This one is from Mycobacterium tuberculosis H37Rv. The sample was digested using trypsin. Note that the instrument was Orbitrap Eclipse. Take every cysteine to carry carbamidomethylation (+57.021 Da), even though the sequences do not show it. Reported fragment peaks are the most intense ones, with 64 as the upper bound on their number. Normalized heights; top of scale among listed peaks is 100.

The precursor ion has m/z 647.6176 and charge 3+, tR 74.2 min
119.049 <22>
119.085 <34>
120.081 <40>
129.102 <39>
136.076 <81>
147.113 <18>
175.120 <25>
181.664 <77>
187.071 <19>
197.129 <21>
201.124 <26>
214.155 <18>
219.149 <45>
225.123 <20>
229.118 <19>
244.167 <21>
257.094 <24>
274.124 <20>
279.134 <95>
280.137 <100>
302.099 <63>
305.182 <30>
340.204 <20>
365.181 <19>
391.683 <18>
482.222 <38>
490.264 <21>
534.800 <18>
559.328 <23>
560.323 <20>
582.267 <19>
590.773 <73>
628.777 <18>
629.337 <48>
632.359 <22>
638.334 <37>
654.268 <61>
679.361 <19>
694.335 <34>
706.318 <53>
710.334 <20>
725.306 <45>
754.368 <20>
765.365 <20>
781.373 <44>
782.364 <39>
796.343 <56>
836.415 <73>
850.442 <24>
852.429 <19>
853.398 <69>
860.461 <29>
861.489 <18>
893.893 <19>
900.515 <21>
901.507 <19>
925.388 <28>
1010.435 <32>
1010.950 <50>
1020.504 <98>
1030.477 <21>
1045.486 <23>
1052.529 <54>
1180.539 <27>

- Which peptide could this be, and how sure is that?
  CHQVSVAAYEAAGDFCR, 0.99

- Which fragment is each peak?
  y1 (175.120), y3 (482.222), y5 (654.268), y6 (725.306), y7 (796.343), y8 (925.388), b7 (782.364), b7^2 (391.683), b8 (853.398), a7 (754.368), immonium F (120.081), immonium Y (136.076)

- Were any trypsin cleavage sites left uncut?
  Zero.

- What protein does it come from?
  Mycothiol S-conjugate amidase (mca, P9WJN1), residues 145 to 161.

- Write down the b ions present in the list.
  b7 and b8.